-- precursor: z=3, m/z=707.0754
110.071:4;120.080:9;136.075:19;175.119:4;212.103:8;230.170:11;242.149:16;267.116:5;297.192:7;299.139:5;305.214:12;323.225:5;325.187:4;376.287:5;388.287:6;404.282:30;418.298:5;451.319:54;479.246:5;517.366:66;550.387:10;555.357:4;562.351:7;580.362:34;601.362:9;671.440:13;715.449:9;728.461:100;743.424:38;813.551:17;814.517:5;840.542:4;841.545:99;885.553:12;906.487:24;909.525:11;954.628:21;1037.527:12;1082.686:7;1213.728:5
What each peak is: 136.075 immonium Y | 212.103 int(PGG) | 242.149 int(LQ) | 305.214 cleaved tag | 325.187 int(LPGG) | 376.287 a1 | 404.282 b1 | 451.319 y1 | 517.366 b2 | 562.351 y2-H2O | 580.362 y2 | 671.440 b4 | 728.461 b5 | 743.424 y3 | 813.551 a6 | 841.545 b6 | 906.487 y4 | 954.628 b7 | 1037.527 y5 | 1082.686 b8 | 1213.728 b9
Match: (tmtpro)-VLPGGILQMYYEK(tmtpro) (0.99)
Error: -0.0 ppm
Bonds covered: 11 of 12
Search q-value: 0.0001
Protein's organism: Mus musculus

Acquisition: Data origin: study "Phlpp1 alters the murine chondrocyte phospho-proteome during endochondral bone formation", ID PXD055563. The sample analysed here came from Mus musculus. Protease for the digest: trypsin. Tandem mass spectra were obtained on Orbitrap Fusion Lumos.